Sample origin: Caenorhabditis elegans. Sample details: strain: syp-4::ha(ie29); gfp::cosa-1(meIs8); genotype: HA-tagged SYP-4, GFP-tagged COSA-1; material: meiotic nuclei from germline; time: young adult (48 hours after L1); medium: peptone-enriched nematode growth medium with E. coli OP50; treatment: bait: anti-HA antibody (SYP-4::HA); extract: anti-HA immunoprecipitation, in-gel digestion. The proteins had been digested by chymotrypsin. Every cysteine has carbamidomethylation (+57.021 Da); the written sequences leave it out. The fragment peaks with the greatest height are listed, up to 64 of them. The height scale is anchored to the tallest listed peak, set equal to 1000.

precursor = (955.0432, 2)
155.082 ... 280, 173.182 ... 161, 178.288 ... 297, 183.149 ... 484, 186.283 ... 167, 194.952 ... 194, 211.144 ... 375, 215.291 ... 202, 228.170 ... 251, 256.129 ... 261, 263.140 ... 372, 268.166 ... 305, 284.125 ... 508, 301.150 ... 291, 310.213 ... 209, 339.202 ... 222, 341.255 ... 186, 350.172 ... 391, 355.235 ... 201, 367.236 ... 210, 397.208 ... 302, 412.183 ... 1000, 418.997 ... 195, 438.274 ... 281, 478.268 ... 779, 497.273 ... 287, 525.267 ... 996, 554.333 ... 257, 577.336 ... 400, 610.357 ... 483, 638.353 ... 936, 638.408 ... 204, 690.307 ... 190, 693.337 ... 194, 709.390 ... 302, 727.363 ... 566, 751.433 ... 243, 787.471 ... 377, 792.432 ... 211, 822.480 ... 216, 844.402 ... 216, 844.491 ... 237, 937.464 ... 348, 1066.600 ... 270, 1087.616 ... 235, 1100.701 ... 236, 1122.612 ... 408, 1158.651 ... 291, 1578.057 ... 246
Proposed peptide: LPGEQLIATAAGPIVKIW(diox), 85%
Modified residues: dioxidation on W18 | Chemical formula: C89H145N21O25 | Theoretical neutral mass: 1908.0720 Da | Share of listed intensity explained: 67% | Bond coverage: 12 of 17 | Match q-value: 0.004 | From protein: U3 small nucleolar RNA-associated protein 15 homolog (CELE_Y23H5B.5, Q9N477) | Position in protein: 228-245 | Protein's organism: Caenorhabditis elegans | Measured neutral mass: 1908.072 Da | Order not fixed by the main ion series: L1-P2, T9-A11, P13-I14, I17-W18
Ion assignments:
155.082	internal PG
183.149	a2
211.144	b2
228.170	internal VK
268.166	b3
284.125	internal PGE
301.150	internal TAAG
310.213	internal PIV
339.202	internal AGPI
341.255	internal IVK
350.172	y2
355.235	internal QLI
367.236	internal GPIV
397.208	b4
412.183	internal PGEQ
478.268	y3
497.273	a5
525.267	b5
577.336	y4
610.357	a6
638.353	b6
751.433	b7
787.471	y6
822.480	b8
844.491	y7
1087.616	y10
1122.612	b12
1158.651	y11